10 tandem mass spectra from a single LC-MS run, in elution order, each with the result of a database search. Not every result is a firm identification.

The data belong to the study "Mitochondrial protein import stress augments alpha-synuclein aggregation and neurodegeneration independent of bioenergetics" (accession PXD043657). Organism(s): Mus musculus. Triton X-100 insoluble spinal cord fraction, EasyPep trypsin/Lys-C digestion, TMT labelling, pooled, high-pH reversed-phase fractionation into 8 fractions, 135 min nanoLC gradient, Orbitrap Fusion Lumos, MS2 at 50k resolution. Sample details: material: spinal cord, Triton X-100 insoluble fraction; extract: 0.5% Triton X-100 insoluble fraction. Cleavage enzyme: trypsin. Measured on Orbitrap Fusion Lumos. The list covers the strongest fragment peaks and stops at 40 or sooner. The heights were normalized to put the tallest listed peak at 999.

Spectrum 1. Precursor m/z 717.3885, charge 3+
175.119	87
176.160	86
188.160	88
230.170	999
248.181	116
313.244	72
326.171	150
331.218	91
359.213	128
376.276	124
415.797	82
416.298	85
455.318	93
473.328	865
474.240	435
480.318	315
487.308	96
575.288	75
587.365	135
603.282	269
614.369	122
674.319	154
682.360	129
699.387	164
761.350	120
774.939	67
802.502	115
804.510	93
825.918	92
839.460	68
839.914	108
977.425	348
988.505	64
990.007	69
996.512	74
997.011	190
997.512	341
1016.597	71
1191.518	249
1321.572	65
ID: [TMT6plex]-EDEASTDVDEK[TMT6plex]PK[TMT6plex]
ID confidence: 99%
Lower-ranked matches: none
Chemical formula: C83[13C]12H155N18[15N]3O34; Matched intensity: 68%
Interpreted peaks:
cleaved tag 230.17
a1 331.22
b1 359.21
y1 376.28
y3^2 415.80
y3^2+i 416.30
y2-H2O 455.32
y2 473.33
b2 474.24
y4^2 480.32
int(EK[TMT6plex]) 487.31
a3 575.29
y6^2 587.37
b3 603.28
b4 674.32
int(DEK[TMT6plex]P) 699.39
b5 761.35
b7 977.43
b9 1191.52

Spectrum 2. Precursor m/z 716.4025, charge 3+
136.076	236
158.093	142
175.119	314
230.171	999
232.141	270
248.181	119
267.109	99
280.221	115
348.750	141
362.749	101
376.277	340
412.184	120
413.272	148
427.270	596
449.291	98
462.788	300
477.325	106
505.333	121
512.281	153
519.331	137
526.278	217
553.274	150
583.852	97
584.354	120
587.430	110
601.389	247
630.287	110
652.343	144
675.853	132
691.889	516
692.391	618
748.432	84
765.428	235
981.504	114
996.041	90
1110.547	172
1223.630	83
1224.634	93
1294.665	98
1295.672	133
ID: [TMT6plex]-K[TMT6plex]HEAIETDIVAYSGR
ID confidence: 99%
Lower-ranked matches: none
Chemical formula: C89[13C]8H157N23[15N]2O29; Matched intensity: 73%
Interpreted peaks:
Imm-Y 136.08
y1-NH3 158.09
y1 175.12
cleaved tag 230.17
y2 232.14
int(HE) 267.11
b2^2 362.75
b3^2 427.27
b4^2 462.79
b5^2 519.33
y5 553.27
b6^2 583.85
b6^2+i 584.35
b1 587.43
y6 652.34
b8^2 691.89
b8^2+i 692.39
b9^2 748.43
y7 765.43
y9 981.50
y10 1110.55
y11 1223.63
y11+i 1224.63
y12 1294.67
y12+i 1295.67

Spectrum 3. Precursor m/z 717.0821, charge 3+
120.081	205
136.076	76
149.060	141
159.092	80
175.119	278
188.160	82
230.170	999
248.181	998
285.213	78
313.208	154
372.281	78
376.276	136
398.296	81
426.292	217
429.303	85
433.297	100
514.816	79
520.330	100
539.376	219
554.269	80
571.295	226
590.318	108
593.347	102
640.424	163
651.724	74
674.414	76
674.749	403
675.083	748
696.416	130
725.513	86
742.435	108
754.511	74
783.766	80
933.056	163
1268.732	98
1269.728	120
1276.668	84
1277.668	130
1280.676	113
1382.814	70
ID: [TMT6plex]-M[Oxidation]LITIM[Oxidation]GTVK[TMT6plex]PNANR
ID confidence: 60%
Lower-ranked matches: none
Interpreted peaks:
y1 175.12
cleaved tag 230.17
b2-CH4SO 426.29
b3-CH4SO 539.38
y5-NH3 554.27
y5 571.30
y9^2 593.35
b4-CH4SO 640.42
y10-CH4SO 1268.73
y10-CH4SO+i 1269.73

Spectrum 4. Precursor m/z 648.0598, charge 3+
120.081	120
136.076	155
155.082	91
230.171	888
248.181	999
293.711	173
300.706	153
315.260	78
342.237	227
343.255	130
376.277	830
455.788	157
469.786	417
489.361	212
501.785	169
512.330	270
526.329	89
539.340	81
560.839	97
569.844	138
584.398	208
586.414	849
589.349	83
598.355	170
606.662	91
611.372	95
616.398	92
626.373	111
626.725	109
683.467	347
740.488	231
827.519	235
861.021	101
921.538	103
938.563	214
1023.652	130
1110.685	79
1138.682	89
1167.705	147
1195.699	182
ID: [TMT6plex]-LREM[Oxidation]LNISGPPLK[TMT6plex]
ID confidence: 99%
Lower-ranked matches: none
Chemical formula: C81[13C]8H154N20[15N]2O23S; Matched intensity: 55%
Interpreted peaks:
cleaved tag 230.17
y3^2 293.71
a1 315.26
y4^2 342.24
b1 343.26
y1 376.28
y2 489.36
b6^2 501.79
y3 586.41
b3-NH3 611.37
precursor-CH4SO^3 626.73
y4 683.47
y5 740.49
y6 827.52
b6-CH4SO 938.56
b8-CH4SO 1138.68
b9-CH4SO 1195.70

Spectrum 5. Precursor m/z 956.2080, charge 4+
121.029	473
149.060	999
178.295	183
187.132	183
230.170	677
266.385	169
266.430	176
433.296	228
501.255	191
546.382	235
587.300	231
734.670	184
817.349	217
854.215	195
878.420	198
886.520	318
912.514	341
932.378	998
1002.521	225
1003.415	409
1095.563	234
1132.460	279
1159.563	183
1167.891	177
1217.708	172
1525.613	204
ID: [TMT6plex]-GGQDDDDAETGLTEGEGEGEEEK[TMT6plex]EPENLGK[TMT6plex]
ID confidence: 90%
Lower-ranked matches: none
Chemical formula: C148[13C]12H252N37[15N]3O67; Matched intensity: 47%
Interpreted peaks:
cleaved tag 230.17
y2 433.30
y3 546.38
b4 587.30
b6 817.35
y6 886.52
b7 932.38
b8 1003.42
b9 1132.46
y17^2 1159.56

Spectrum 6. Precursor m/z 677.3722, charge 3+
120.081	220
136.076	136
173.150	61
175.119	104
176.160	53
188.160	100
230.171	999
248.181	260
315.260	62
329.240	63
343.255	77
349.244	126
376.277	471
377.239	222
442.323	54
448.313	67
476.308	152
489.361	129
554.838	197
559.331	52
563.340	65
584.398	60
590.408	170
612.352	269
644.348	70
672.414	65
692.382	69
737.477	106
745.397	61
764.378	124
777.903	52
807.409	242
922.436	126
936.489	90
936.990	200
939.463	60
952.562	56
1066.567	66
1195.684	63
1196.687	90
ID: [TMT6plex]-FVSEDDRNTFTLK[TMT6plex]
ID confidence: 99%
Lower-ranked matches: none
Chemical formula: C85[13C]8H146N20[15N]2O28; Matched intensity: 65%
Interpreted peaks:
Imm-F 120.08
cleaved tag 230.17
a1 349.24
y1 376.28
b1 377.24
a2 448.31
b2 476.31
y2 489.36
y7^2 554.84
b3 563.34
y3 590.41
y8^2 612.35
b4 692.38
y4 737.48
y11^2 777.90
b5 807.41
b6 922.44
y6 952.56

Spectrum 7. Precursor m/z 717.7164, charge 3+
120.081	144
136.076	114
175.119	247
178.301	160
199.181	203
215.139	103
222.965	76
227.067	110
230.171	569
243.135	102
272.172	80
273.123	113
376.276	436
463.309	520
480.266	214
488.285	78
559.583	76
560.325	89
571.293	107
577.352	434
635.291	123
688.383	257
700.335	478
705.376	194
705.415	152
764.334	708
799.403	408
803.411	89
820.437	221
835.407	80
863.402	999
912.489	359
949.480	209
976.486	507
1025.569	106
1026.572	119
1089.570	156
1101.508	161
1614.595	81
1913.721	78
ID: [TMT6plex]-M[Oxidation]EEEVLLLEDQNSK[TMT6plex]
ID confidence: 99%
Lower-ranked matches: none
Chemical formula: C86[13C]8H157N19[15N]2O33S; Matched intensity: 77%
Interpreted peaks:
int(LE-CO) 215.14
cleaved tag 230.17
int(LE) 243.14
y1 376.28
y2 463.31
y3-NH3 560.33
b3-CH4SO 571.29
y3 577.35
b3 635.29
y4-NH3 688.38
b4-CH4SO 700.34
y4 705.42
b4 764.33
b5-CH4SO 799.40
y5-NH3 803.41
y5 820.44
a5 835.41
b5 863.40
b6-CH4SO 912.49
y6 949.48
b6 976.49
b7-CH4SO 1025.57
b7-CH4SO+i 1026.57
b7 1089.57

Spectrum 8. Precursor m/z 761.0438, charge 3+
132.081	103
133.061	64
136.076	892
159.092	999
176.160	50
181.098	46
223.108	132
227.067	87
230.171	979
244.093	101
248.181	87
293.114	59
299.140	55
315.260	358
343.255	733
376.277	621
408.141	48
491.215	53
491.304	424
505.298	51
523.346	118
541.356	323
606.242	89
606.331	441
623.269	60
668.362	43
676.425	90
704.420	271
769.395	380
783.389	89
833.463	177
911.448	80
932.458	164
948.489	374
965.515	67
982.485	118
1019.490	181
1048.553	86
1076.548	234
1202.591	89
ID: [TMT6plex]-IPTYEDQWSYYDDK[TMT6plex]
ID confidence: 99%
Lower-ranked matches: none
Chemical formula: C100[13C]8H151N19[15N]2O33; Matched intensity: 87%
Interpreted peaks:
Imm-Y 136.08
Imm-W 159.09
cleaved tag 230.17
int(DQ) 244.09
int(YE) 293.11
a1 315.26
b1 343.26
y1 376.28
int(YED) 408.14
int(PTYE) 491.22
y2 491.30
b3-H2O 523.35
b3 541.36
int(PTYED) 606.24
y3 606.33
a4 676.43
b4 704.42
y4 769.40
b5 833.46
y5 932.46
b6 948.49
y6 1019.49
a7 1048.55
b7 1076.55

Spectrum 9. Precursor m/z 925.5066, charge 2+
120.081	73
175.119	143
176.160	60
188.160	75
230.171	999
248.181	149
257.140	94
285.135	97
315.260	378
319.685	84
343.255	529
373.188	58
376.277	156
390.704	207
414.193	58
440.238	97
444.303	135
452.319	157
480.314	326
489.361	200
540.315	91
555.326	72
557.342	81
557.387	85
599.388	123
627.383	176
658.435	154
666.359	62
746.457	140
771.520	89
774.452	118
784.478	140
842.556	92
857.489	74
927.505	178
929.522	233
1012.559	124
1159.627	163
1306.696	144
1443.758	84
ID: [TMT6plex]-LHFFM[Oxidation]PGFAPLTAR
ID confidence: 99%
Lower-ranked matches: none
Chemical formula: C86[13C]4H133N20[15N]O19S; Matched intensity: 65%
Interpreted peaks:
Imm-F 120.08
y1 175.12
cleaved tag 230.17
a1 315.26
b1 343.26
int(PGFA) 373.19
a2 452.32
b2 480.31
y5-NH3 540.32
y5 557.34
a3 599.39
b3 627.38
a4 746.46
b4 774.45
b5-CH4SO 857.49
y9 929.52
y10-CH4SO 1012.56
y11-CH4SO 1159.63
y12-CH4SO 1306.70
y13-CH4SO 1443.76
Probably co-isolated: [TMT6plex]-ITLTLAC[Carbamidomethyl]PM[Oxidation]DLK[TMT6plex] [z=2] - y1 376.28, b2 444.30, y2 489.36, b3 557.39, b4 658.44, b5 771.52, b6 842.56

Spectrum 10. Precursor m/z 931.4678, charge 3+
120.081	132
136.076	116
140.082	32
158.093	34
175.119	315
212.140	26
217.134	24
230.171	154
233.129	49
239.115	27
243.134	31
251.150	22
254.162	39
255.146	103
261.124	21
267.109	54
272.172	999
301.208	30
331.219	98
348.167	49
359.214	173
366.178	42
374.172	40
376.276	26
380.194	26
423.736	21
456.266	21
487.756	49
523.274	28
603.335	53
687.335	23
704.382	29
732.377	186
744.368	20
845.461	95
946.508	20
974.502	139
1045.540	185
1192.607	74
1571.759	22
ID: [TMT6plex]-EPFELEAFYTNLHEVPYPDPR
ID confidence: 99%
Lower-ranked matches: none
Chemical formula: C128[13C]4H187N28[15N]O38; Matched intensity: 93%
Interpreted peaks:
Imm-F 120.08
Imm-Y 136.08
y1-NH3 158.09
y1 175.12
cleaved tag 230.17
int(PY-CO) 233.13
int(HE-CO) 239.12
int(EL) 243.13
int(LH) 251.15
y2-H2O 254.16
y2-NH3 255.15
int(PY) 261.12
int(HE) 267.11
y2 272.17
a1 331.22
int(HEV-H2O) 348.17
b1 359.21
int(HEV) 366.18
int(PFE) 374.17
int(LHE) 380.19
b2 456.27
b3 603.34
int(PFELEA) 687.34
a4 704.38
b4 732.38
y6 744.37
b5 845.46
a6 946.51
b6 974.50
b7 1045.54
b8 1192.61